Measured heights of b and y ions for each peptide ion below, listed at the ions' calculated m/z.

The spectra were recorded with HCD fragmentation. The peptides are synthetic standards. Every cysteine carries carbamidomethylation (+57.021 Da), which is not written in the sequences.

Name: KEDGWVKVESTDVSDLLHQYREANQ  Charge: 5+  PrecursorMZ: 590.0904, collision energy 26
687.83: 100% [b12(2+)];
737.36: 80% [b13(2+)];
693.84: 21% [y11(2+)];
147.08: 20% [y1];
786.89: 15% [y13(2+)];
715.34: 12% [b6];
579.79: 9% [b10(2+)];
844.41: 9% [y14(2+)];
523.24: 7% [y8(2+)];
536.28: 7% [b9(2+)];
616.27: 6% [b5];
636.33: 6% [y10(2+)];
896.11: 6% [b23(3+)];
373.17: 3% [b3];
520.92: 3% [b14(3+)];
780.36: 3% [y6];
838.39: 3% [b15(2+)];
908.42: 3% [y7];
261.12: 2% [y2];
308.64: 2% [b5(2+)];
471.76: 2% [b8(2+)];
617.30: 2% [y5];
942.50: 2% [b8];
1045.48: 2% [y8]

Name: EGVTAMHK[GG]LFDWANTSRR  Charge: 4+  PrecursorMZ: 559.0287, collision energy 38
445.73: 100% [y7(2+)];
633.32: 55% [y10(2+)];
754.39: 51% [y11(2+)];
548.95: 41% [y12(3+)];
576.78: 38% [y9(2+)];
822.92: 27% [y12(2+)];
175.12: 25% [y1];
616.31: 25% [y14(3+)];
649.99: 19% [y15(3+)];
503.25: 18% [y8(2+)];
592.63: 16% [y13(3+)];
890.46: 13% [y7];
187.07: 12% [b2];
888.44: 11% [y13(2+)];
352.69: 8% [y6(2+)];
704.38: 5% [y6];
286.14: 3% [b3];
317.17: 3% [y5(2+)];
418.25: 3% [y3];
458.22: 3% [b5];
923.96: 3% [y14(2+)];
387.19: 2% [b4];
519.30: 2% [y4];
683.01: 2% [y16(3+)];
974.48: 2% [y15(2+)];
260.15: 1% [y4(2+)]

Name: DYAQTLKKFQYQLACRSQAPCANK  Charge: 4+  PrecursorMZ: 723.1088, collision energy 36
279.10: 100% [b2];
589.28: 43% [y5];
147.11: 36% [y1];
261.16: 35% [y2];
350.13: 28% [b3];
688.33: 27% [y12(2+)];
631.79: 21% [y11(2+)];
971.46: 20% [y16(2+)];
833.89: 17% [y14(2+)];
1035.50: 16% [y17(2+)];
733.37: 15% [y18(3+)];
752.36: 15% [y13(2+)];
332.19: 14% [y3];
804.75: 13% [y20(3+)];
871.11: 12% [y22(3+)];
660.31: 9% [y6];
492.22: 7% [y4];
596.27: 7% [y10(2+)];
897.92: 7% [y15(2+)];
579.24: 6% [b5];
744.04: 5% [b18(3+)];
767.72: 5% [b19(3+)];
771.06: 5% [y19(3+)];
847.43: 5% [y21(3+)];
690.67: 4% [y17(3+)];
1151.08: 4% [b19(2+)];
1206.62: 4% [y20(2+)];
478.19: 3% [b4];
757.89: 3% [b12(2+)];
875.40: 3% [y8];
948.51: 3% [b8];
1051.53: 3% [b17(2+)];
1099.55: 3% [y18(2+)];
1262.57: 3% [y11];
548.30: 2% [b9(2+)];
692.33: 2% [b6]

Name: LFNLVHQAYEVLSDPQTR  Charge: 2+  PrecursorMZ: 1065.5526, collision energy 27
501.28: 100% [y4];
1543.75: 30% [y13];
1629.83: 25% [b14];
772.38: 24% [y13(2+)];
1278.63: 22% [y11];
1406.69: 19% [y12];
852.47: 17% [b7];
375.20: 16% [b3];
488.29: 15% [b4];
724.41: 15% [b6];
1207.60: 14% [y10];
703.34: 13% [y6];
923.51: 12% [b8];
1044.53: 12% [y9];
816.42: 11% [y7];
587.36: 8% [b5];
915.49: 8% [y8];
1314.68: 8% [b11];
935.48: 7% [y16(2+)];
1086.57: 7% [b9];
616.30: 6% [y5];
1215.62: 6% [b10];
1427.77: 6% [b12];
1642.82: 5% [y14];
821.91: 4% [y14(2+)];
175.12: 3% [y1];
878.45: 3% [y15(2+)];
261.16: 2% [b2];
276.17: 2% [y2];
1009.01: 2% [y17(2+)];
1514.80: 2% [b13]

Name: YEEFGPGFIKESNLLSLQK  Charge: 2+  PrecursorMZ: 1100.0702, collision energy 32
475.29: 100% [y4];
293.11: 97% [b2];
422.16: 80% [b3];
1159.67: 62% [y10];
815.96: 61% [y15(2+)];
787.45: 52% [y14(2+)];
275.17: 51% [y2];
889.50: 45% [y16(2+)];
388.26: 43% [y3];
1272.75: 38% [y11];
1031.57: 32% [y9];
1573.89: 32% [y14];
588.37: 31% [y5];
902.53: 28% [y8];
954.02: 27% [y17(2+)];
1630.92: 27% [y15];
147.11: 19% [y1];
927.39: 18% [b8];
1040.47: 15% [b9];
815.50: 12% [y7];
1297.61: 12% [b11];
1498.68: 12% [b13];
806.39: 11% [b14(2+)];
1419.82: 11% [y12];
701.46: 10% [y6];
1476.84: 10% [y13];
569.22: 9% [b4];
780.32: 9% [b7];
1018.54: 8% [y18(2+)];
1611.77: 8% [b14];
1724.85: 7% [b15];
738.92: 5% [y13(2+)];
749.85: 5% [b13(2+)];
1384.64: 5% [b12];
1777.98: 5% [y16];
1811.89: 4% [b16];
1924.97: 3% [b17];
710.41: 2% [y12(2+)];
723.30: 2% [b6];
906.45: 2% [b16(2+)];
580.34: 1% [y10(2+)]

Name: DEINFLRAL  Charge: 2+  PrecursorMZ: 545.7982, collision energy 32
733.44: 100% [y6];
245.08: 64% [b2];
619.39: 45% [y5];
846.52: 38% [y7];
472.32: 32% [y4];
359.24: 20% [y3];
132.10: 12% [y1];
358.16: 5% [b3];
203.14: 4% [y2];
888.46: 3% [b7];
975.56: 3% [y8];
619.27: 2% [b5]

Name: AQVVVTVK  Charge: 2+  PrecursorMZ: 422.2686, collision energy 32
200.10: 100% [b2];
644.43: 60% [y6];
347.23: 57% [y3];
545.37: 40% [y5];
446.30: 36% [y4];
147.11: 26% [y1];
246.18: 25% [y2];
299.17: 11% [b3];
273.19: 2% [y5(2+)];
398.24: 1% [b4];
772.49: 1% [y7]

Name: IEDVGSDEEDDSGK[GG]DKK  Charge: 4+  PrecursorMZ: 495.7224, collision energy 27
568.26: 100% [y9(2+)];
503.74: 74% [y8(2+)];
632.79: 70% [y10(2+)];
690.30: 66% [y11(2+)];
358.16: 34% [b3];
762.33: 26% [y13(2+)];
388.72: 25% [y6(2+)];
514.25: 24% [b5];
275.21: 23% [y2];
446.23: 23% [y7(2+)];
457.23: 23% [b4];
733.82: 22% [y12(2+)];
716.31: 18% [b7];
243.13: 15% [b2];
776.43: 11% [y6];
601.28: 10% [b6];
147.11: 7% [y1];
891.45: 7% [y7];
489.55: 6% [y12(3+)];
689.39: 6% [y5];
1006.48: 6% [y8];
460.54: 5% [y11(3+)];
845.35: 5% [b8];
811.86: 3% [y14(2+)];
390.23: 2% [y3]

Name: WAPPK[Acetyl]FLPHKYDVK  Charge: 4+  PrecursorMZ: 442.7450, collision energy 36
246.18: 100% [y2];
147.11: 61% [y1];
886.48: 34% [y7];
443.74: 33% [y7(2+)];
652.37: 32% [y5];
452.23: 25% [b4];
258.12: 20% [b2];
395.22: 20% [y6(2+)];
524.27: 20% [y4];
789.43: 17% [y6];
361.21: 7% [y3];
508.27: 6% [b12(3+)];
355.18: 5% [b3];
622.33: 5% [b5];
471.93: 2% [y11(3+)];
769.40: 2% [b6];
1146.63: 2% [y9]

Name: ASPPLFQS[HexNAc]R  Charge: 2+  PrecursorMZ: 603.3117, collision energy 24
524.28: 100% [y7(2+)];
950.49: 5% [y6];
1047.55: 2% [y7];
159.08: 1% [b2]

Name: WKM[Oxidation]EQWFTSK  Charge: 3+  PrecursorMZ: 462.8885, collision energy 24
482.26: 100% [y4];
600.79: 90% [y9(2+)];
668.34: 81% [y5];
335.19: 52% [y3];
234.14: 21% [y2];
719.32: 15% [b5];
453.20: 14% [b6(2+)];
591.26: 13% [b4];
147.11: 12% [y1];
360.16: 11% [b5(2+)];
334.67: 10% [y5(2+)];
241.63: 9% [y4(2+)];
296.13: 8% [b4(2+)];
398.70: 5% [y6(2+)];
462.22: 5% [b3];
536.74: 5% [y8(2+)];
905.40: 5% [b6];
315.18: 4% [b2];
796.40: 4% [y6];
526.74: 3% [b7(2+)];
577.26: 3% [b8(2+)];
620.78: 3% [b9(2+)];
925.44: 3% [y7];
1072.48: 3% [y8]

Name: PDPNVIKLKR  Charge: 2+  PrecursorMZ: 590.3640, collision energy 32
484.32: 100% [y8(2+)];
175.12: 19% [y1];
967.64: 17% [y8];
657.48: 16% [y5];
213.09: 10% [b2];
541.84: 9% [y9(2+)];
544.39: 9% [y4];
756.55: 8% [y6];
435.80: 5% [y7(2+)];
416.30: 4% [y3];
870.59: 4% [y7];
523.25: 3% [b5];
1082.67: 3% [y9];
303.21: 2% [y2];
424.18: 2% [b4];
636.34: 2% [b6];
378.78: 1% [y6(2+)]